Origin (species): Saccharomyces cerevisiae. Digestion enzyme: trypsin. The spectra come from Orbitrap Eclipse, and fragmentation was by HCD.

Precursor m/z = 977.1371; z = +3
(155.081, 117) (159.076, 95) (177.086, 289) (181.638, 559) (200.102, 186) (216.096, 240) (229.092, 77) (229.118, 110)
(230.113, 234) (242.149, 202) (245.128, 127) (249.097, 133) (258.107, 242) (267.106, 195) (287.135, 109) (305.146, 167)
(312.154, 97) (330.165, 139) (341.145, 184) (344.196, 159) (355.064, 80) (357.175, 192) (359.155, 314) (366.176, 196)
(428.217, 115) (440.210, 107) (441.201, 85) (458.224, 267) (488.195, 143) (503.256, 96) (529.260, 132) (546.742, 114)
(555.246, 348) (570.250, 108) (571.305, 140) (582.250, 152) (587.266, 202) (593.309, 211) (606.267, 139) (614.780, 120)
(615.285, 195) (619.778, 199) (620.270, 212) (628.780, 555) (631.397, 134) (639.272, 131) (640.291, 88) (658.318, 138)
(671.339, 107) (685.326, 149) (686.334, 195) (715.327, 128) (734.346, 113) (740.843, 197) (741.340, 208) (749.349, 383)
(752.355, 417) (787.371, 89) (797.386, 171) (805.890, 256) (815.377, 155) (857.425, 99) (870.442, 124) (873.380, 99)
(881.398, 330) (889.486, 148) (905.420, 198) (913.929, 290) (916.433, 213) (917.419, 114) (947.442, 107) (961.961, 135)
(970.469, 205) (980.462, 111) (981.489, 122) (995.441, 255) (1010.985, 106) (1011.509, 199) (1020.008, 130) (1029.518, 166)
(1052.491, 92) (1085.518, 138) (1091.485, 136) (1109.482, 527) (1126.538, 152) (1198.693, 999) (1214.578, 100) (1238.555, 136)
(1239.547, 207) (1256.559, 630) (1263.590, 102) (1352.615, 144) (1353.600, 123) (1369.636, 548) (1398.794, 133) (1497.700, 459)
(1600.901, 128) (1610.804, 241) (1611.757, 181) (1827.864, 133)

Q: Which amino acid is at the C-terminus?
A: Serine (S).

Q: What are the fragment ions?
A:
177.086  y2
305.146  y4
267.106  b2
366.176  b3
582.250  b5
639.272  b6
752.355  b7
881.398  b8
441.201  b8^2+
995.441  b9
1109.482  b10
555.246  b10^2+
1256.559  b11
628.780  b11^2+
1369.636  b12
685.326  b12^2+
1497.700  b13
749.349  b13^2+
805.890  b14^2+
913.929  b16^2+
970.469  b17^2+
1020.008  b18^2+
1263.590  b22^2+
159.076  y2-H2O
216.096  y3-H2O
287.135  y4-H2O
249.097  b2-H2O
734.346  b7-H2O
1091.485  b10-H2O
1238.555  b11-H2O
619.778  b11-H2O^2+
620.270  b11-NH3^2+
1352.615  b12-NH3
740.843  b13-NH3^2+
797.386  b14-NH3^2+
905.420  b16-NH3^2+
961.961  b17-NH3^2+
1126.538  b20-NH3^2+
200.102  internal-AGA
229.092  internal-NN
229.118  internal-DL
230.113  internal-TQ
242.149  internal-LQ
258.107  internal-QE
312.154  internal-ITD-H2O
330.165  internal-ITD
341.145  internal-ETQ-H2O
357.175  internal-IEN
359.155  internal-ETQ
458.224  internal-QITD
488.195  internal-ETQE
741.340  b13-NH3^2+ 13C

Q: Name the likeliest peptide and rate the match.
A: EHVSEGIENNFLQITDLVETQEVAGAS, confident, 99%

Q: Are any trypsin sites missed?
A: The peptide contains none.